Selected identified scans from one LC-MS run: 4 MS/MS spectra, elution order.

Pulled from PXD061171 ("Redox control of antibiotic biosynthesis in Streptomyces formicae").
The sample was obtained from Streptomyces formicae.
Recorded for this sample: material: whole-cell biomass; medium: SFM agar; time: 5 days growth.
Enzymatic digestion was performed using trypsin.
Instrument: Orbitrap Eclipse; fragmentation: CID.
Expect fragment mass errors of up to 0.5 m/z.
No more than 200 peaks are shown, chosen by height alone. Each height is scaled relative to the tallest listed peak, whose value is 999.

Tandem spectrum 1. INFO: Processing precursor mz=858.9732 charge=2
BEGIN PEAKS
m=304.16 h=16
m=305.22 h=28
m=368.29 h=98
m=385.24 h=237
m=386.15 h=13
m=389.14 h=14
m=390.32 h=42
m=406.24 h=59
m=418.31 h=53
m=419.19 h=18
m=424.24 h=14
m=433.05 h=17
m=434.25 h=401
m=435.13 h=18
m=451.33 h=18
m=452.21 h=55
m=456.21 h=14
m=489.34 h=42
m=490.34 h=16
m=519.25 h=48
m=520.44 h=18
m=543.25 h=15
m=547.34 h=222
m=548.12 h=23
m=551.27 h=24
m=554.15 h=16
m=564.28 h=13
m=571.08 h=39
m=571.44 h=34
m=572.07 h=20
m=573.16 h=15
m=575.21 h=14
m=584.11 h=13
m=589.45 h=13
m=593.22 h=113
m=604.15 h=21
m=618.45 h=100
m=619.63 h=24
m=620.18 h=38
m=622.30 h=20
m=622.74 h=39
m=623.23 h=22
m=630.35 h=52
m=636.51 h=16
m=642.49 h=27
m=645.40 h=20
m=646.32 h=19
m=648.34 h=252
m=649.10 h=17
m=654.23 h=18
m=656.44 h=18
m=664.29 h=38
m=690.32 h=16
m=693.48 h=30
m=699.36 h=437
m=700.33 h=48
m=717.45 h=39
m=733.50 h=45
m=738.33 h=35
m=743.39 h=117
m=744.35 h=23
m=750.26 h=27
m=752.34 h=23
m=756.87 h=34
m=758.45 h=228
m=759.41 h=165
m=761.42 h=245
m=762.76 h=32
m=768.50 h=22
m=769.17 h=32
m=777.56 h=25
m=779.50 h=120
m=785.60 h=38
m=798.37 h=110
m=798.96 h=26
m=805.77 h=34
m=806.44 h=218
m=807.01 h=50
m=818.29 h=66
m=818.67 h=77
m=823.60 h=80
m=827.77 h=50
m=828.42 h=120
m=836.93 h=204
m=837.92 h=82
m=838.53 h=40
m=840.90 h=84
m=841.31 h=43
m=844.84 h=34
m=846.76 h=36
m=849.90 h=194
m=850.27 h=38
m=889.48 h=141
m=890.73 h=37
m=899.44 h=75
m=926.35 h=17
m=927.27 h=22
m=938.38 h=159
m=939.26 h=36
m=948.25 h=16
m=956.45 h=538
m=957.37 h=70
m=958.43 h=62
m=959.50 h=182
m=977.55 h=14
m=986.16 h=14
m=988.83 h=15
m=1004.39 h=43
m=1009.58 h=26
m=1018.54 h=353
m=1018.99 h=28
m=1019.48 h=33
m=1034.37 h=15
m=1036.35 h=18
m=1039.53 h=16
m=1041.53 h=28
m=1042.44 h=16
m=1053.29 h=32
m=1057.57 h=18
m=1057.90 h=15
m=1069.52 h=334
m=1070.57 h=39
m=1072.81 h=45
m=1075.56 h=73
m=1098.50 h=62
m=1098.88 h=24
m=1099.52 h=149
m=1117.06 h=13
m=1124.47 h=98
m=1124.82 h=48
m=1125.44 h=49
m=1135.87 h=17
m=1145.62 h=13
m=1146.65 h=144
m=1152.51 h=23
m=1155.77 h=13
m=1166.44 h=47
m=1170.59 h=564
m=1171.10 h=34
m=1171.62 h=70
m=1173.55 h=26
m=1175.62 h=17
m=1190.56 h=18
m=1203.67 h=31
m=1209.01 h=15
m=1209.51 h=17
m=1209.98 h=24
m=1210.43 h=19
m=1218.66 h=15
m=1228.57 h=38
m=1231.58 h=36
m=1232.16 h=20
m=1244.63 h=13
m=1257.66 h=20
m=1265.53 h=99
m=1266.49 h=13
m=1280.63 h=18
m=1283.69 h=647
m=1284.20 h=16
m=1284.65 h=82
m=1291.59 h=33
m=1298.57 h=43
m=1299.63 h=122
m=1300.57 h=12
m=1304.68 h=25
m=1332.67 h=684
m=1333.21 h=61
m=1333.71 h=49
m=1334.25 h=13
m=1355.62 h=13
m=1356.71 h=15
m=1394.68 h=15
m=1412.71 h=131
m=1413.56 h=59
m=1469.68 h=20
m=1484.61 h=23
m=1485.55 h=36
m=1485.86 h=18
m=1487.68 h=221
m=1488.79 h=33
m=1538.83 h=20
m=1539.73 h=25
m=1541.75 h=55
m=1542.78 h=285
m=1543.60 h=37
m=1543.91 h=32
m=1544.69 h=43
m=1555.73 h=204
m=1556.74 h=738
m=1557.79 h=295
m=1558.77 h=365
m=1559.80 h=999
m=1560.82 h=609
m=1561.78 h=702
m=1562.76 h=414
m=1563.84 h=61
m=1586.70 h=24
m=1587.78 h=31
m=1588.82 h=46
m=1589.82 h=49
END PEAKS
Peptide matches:
* [+304.2071]-EITIGAEGAGEPLR (99%)
Calculated monoisotopic mass: 1715.9379 Da
Share of listed intensity explained: 39%
Assignments:
y3-NH3+: 368.29
y3+: 385.24
y3+ 13C: 386.15
a1+: 406.24
b1+: 434.25
b1+ 13C: 435.13
a2+: 519.25
b2+: 547.34
y5+: 571.44
b3-H2O+: 630.35
b3+: 648.34
y7+: 699.36
y7+ 13C: 700.33
a4+: 733.50
b4-H2O+: 743.39
b4-H2O+ 13C: 744.35
b4+: 761.42
y8+: 828.42
precursor-H2O++: 849.90
b6+: 889.48
y9+: 899.44
y10-H2O+: 938.38
y10-H2O+ 13C: 939.26
y10+: 956.45
y10+ 13C: 957.37
b7+: 1018.54
y11+: 1069.52
y11+ 13C: 1070.57
b8+: 1075.56
b9+: 1146.65
y12+: 1170.59
b10+: 1203.67
y13+: 1283.69
a11+: 1304.68
b11+: 1332.67
b13+: 1542.78
b13+ 13C: 1543.60

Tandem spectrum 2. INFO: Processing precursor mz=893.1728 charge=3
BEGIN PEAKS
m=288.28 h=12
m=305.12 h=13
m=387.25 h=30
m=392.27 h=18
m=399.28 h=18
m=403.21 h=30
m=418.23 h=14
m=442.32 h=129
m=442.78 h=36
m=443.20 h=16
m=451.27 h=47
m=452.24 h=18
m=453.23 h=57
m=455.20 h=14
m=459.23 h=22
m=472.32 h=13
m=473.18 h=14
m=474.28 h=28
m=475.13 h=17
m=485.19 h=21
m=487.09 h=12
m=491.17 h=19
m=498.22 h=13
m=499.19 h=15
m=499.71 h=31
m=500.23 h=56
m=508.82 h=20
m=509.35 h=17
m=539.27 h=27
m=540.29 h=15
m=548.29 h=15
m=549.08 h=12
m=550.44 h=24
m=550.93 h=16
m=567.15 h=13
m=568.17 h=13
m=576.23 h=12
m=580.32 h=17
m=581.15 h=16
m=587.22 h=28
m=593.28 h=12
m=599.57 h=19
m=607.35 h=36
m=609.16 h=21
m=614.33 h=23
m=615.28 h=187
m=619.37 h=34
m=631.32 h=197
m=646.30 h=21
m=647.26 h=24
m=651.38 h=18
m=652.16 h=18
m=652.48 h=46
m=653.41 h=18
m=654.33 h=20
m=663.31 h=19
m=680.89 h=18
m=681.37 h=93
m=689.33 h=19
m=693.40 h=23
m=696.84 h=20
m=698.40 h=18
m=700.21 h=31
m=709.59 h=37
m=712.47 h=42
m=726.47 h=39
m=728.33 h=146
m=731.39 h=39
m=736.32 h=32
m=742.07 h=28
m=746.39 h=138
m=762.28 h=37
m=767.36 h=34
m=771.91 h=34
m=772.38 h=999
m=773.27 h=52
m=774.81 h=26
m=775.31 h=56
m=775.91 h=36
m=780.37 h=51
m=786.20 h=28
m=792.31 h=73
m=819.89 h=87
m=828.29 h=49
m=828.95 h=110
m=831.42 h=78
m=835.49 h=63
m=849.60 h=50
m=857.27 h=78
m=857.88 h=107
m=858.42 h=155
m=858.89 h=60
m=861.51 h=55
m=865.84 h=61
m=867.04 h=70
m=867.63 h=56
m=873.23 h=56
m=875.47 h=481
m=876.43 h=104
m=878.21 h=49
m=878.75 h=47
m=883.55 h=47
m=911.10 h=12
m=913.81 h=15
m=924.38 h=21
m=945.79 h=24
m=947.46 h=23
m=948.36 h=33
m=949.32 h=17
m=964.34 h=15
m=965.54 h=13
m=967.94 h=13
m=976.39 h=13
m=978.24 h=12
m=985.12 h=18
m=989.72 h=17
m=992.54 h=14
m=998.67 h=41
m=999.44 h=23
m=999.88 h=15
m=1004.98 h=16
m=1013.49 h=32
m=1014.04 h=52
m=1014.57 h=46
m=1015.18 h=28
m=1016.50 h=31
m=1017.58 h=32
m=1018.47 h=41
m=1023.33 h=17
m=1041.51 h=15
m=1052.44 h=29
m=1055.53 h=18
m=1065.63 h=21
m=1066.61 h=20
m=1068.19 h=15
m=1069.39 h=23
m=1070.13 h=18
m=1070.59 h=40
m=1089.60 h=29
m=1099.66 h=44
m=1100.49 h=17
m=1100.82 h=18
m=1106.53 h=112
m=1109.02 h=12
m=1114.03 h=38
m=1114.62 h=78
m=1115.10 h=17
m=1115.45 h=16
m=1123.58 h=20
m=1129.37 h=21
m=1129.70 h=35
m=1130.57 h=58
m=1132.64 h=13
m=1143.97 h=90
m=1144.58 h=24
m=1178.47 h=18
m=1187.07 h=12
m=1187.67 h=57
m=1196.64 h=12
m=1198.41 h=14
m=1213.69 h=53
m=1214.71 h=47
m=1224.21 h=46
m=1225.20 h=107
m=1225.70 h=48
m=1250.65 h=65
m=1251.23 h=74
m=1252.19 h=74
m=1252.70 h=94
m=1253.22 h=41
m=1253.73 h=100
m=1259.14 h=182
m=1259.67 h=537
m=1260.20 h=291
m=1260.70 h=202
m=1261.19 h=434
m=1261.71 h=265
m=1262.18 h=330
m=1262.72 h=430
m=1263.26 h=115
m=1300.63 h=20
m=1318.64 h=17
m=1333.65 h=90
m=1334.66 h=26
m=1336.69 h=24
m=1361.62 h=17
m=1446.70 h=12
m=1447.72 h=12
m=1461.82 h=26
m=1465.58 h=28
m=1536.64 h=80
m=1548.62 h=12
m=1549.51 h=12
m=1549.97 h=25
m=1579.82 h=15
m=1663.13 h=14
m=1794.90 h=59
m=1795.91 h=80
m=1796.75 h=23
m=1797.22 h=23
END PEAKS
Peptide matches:
* [+304.2071]-SFLGGSYLSTFNTDK[+304.2071]K[+304.2071] (90%)
Calculated monoisotopic mass: 2676.4945 Da
Share of listed intensity explained: 9%
Assignments:
y2++: 442.32
y1+: 451.27
y1+ 13C: 452.24
b2+: 539.27
b3+: 652.48
b3+ 13C: 653.41
a4+ or y6++: 681.37
b6-H2O+: 835.49
y2+: 883.55
y3+: 998.67
b7+: 1016.50
y4+: 1099.66
y4+ 13C: 1100.49
b8+: 1129.70
y15++: 1143.97
y5+: 1213.69
y5+ 13C: 1214.71
y7+: 1461.82
b14+: 1794.90
b14+ 13C: 1795.91

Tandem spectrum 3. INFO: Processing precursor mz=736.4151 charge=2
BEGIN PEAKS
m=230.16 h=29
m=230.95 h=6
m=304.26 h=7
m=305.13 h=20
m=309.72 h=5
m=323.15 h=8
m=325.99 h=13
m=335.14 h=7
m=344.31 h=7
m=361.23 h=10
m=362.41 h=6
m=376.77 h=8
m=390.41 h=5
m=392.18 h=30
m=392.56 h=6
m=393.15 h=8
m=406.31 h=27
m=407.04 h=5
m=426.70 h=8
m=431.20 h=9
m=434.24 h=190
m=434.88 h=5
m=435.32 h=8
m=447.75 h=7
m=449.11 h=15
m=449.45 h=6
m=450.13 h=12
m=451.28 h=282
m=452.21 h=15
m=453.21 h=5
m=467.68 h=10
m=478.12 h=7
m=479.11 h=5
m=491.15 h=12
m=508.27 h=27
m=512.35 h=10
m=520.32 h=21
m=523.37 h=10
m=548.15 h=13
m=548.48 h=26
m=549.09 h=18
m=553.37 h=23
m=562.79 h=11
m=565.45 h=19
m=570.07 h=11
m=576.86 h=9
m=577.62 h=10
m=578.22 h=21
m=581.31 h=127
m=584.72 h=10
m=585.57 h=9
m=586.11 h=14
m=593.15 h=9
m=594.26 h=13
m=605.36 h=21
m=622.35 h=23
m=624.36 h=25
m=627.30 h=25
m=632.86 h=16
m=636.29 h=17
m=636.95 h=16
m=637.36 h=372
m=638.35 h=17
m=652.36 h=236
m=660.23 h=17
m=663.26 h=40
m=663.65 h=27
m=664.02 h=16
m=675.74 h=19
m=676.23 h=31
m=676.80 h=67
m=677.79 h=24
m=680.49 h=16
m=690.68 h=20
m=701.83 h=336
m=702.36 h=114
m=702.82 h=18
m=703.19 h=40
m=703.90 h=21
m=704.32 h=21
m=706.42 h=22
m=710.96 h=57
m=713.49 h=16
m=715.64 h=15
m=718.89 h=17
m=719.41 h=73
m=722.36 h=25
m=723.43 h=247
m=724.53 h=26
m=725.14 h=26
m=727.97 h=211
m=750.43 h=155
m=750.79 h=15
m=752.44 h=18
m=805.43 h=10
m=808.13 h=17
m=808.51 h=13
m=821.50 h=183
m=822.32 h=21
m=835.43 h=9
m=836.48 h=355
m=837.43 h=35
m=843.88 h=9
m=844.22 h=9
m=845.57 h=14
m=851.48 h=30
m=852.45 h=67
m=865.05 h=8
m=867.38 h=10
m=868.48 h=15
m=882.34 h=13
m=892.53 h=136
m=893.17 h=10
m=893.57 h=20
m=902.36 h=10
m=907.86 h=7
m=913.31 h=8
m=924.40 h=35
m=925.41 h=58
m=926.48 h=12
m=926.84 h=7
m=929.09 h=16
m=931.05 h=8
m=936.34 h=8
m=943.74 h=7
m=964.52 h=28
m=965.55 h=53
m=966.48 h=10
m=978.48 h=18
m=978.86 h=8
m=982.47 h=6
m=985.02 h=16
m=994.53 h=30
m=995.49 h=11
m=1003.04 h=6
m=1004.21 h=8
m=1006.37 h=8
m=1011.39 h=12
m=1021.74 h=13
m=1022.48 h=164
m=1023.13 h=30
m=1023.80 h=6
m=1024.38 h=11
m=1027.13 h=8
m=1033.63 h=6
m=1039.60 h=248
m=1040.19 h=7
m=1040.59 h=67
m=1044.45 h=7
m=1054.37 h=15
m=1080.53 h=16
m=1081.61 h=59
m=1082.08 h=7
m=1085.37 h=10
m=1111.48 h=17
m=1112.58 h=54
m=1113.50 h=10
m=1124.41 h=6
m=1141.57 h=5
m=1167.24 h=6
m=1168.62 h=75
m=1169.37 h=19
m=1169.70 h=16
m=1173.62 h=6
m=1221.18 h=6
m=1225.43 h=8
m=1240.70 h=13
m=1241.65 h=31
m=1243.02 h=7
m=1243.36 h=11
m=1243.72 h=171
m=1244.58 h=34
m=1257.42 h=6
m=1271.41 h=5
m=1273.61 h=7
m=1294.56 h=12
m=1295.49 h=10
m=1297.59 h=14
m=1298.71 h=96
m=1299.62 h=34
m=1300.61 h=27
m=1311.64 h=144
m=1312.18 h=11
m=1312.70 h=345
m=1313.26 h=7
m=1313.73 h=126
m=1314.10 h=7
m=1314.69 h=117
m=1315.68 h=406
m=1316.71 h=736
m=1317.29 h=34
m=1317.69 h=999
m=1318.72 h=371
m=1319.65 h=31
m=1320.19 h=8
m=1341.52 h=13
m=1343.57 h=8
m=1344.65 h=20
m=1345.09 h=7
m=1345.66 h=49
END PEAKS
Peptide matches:
* [+304.2071]-SGVGFVLFGER (90%)
Calculated monoisotopic mass: 1470.8156 Da
Share of listed intensity explained: 6%
Assignments:
b1+: 392.18
y7++: 434.24
y4+: 508.27
a3+: 520.32
b3+: 548.48
b4+: 605.36
y6-H2O+: 702.36
b6+: 851.48
y8+: 924.40
b7+: 964.52
b9+: 1168.62

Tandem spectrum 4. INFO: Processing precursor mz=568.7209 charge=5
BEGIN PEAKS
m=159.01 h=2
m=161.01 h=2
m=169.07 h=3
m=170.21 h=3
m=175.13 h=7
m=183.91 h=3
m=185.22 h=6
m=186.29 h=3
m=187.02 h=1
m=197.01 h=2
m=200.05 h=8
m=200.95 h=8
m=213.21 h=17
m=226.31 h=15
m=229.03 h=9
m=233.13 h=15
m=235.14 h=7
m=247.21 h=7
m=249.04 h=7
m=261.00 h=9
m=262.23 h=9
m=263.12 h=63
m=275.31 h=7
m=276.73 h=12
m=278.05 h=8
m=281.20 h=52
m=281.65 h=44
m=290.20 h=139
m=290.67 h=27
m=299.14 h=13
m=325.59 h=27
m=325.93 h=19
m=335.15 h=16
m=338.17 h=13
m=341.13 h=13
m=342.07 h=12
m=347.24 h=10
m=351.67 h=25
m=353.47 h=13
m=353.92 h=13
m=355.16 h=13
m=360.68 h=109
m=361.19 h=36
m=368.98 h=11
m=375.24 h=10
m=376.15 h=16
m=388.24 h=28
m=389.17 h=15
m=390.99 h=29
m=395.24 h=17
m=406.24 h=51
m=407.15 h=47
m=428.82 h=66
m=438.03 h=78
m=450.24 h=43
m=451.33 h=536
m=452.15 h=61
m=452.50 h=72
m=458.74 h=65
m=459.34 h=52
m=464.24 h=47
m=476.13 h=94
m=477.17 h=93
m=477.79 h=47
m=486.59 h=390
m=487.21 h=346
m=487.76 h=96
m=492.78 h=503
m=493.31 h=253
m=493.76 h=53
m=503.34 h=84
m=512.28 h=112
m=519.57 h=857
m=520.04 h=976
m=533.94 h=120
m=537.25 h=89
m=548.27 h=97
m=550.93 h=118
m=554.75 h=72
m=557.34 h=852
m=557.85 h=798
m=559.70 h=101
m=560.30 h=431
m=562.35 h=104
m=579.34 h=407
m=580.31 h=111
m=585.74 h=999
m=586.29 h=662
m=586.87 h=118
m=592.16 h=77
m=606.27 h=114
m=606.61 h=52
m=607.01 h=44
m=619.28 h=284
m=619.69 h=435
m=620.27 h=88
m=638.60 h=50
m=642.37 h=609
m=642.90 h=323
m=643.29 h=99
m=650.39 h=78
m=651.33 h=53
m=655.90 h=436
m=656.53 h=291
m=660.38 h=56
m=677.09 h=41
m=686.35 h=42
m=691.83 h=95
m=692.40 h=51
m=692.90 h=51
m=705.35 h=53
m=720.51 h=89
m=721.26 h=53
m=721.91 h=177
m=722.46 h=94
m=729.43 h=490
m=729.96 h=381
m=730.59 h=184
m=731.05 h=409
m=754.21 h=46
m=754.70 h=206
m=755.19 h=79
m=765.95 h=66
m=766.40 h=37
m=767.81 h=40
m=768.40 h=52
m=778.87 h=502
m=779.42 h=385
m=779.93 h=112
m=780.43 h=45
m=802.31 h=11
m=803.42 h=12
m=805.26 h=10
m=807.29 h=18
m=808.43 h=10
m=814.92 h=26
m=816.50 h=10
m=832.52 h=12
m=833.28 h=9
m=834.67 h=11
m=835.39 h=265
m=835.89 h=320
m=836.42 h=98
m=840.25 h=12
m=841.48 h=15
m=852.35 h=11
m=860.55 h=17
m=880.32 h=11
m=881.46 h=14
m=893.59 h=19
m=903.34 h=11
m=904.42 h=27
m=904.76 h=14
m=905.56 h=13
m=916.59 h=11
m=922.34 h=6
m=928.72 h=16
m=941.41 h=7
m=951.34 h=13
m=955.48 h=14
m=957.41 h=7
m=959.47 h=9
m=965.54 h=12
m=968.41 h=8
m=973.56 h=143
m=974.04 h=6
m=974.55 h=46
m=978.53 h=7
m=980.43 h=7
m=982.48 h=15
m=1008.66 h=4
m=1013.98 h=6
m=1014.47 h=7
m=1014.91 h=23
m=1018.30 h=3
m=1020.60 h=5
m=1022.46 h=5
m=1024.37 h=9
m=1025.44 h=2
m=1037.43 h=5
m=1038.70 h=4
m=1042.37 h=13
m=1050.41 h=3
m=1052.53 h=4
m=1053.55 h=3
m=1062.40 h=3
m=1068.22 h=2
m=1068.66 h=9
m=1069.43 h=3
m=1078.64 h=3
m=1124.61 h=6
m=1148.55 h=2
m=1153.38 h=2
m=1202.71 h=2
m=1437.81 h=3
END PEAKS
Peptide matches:
* [+304.2071]-AVAERPDPAVFVLWGNYAQK[+304.2071] (99%)
Calculated monoisotopic mass: 2838.5678 Da
Share of listed intensity explained: 30%
Assignments:
y2++: 290.20
y1+: 451.33
y1+ 13C: 452.15
y5++: 464.24
y6++: 492.78
y2-NH3+: 562.35
y2+: 579.34
y2+ 13C: 580.31
y7++: 585.74
b9++: 606.27
y8++: 642.37
y3+: 650.39
b10++: 655.90
y9++: 691.83
b11-H2O++: 720.51
y16+++: 722.46
b11++: 729.43
b12++: 778.87
y11++: 814.92
b13++: 835.89